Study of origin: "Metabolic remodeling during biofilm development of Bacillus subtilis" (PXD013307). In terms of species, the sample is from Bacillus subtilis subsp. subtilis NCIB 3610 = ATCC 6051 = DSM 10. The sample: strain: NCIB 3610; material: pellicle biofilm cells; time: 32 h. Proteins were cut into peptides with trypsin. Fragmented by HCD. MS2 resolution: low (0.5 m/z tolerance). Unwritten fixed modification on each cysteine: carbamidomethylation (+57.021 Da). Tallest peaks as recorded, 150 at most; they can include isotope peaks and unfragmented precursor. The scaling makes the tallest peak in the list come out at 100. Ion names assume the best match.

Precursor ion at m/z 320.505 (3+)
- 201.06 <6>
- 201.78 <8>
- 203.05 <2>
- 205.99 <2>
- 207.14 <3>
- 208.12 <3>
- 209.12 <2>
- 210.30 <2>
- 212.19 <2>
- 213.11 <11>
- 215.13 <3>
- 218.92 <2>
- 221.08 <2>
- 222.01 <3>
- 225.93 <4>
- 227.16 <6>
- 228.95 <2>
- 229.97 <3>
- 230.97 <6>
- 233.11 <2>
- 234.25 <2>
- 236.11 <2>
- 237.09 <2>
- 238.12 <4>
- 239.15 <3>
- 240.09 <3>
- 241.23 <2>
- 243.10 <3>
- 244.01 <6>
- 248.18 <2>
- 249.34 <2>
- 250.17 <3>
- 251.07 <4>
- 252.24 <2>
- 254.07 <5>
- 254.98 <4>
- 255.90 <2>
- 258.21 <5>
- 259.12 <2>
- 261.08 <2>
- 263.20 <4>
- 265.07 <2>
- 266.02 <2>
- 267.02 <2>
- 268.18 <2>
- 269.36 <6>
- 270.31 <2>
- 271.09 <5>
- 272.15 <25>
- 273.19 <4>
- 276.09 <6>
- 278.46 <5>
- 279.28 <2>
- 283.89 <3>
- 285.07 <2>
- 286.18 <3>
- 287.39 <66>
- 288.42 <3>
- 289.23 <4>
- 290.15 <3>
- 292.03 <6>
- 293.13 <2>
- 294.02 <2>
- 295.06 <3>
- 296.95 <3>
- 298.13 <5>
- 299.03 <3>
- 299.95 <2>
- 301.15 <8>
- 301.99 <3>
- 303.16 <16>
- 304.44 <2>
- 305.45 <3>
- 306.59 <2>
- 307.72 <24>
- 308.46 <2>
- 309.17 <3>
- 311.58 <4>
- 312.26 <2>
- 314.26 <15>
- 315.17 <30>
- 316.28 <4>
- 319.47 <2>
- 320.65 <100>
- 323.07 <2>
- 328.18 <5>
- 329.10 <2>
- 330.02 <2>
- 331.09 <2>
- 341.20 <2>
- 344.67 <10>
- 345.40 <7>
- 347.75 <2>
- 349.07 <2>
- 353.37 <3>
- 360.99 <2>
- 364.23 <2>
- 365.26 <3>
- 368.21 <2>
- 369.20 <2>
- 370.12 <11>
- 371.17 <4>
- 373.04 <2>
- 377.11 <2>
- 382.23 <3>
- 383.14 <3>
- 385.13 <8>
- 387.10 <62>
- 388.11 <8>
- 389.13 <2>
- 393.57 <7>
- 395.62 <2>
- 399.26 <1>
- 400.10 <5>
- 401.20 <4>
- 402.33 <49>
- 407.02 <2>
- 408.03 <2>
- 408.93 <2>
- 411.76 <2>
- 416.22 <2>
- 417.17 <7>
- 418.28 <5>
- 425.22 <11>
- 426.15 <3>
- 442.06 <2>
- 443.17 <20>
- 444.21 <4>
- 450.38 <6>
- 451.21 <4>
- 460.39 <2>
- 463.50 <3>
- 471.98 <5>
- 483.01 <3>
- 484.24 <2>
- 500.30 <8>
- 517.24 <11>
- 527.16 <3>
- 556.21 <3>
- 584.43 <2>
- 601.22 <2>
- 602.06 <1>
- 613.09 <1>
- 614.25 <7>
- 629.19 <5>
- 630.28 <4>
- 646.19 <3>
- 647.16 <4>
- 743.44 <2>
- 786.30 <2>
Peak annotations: 287.39: y(4)^2, 344.67: y(5)^2, 402.33: y(6)^2, 272.15: b(2), 387.10: b(3), 500.30: b(4), 315.17: b(5)^2, 370.12: b(3)-NH3, 244.01: a(2), 388.11: b(3) M+1
Peptide call: RDDLERR [high, 99%]
Modifications: none
Calculated monoisotopic mass: 958.4944 Da
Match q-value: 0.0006
From protein: Signal transduction histidine-protein kinase/phosphatase DegS (degS, P13799)
Species: Bacillus subtilis
Residues the ladder does not order: none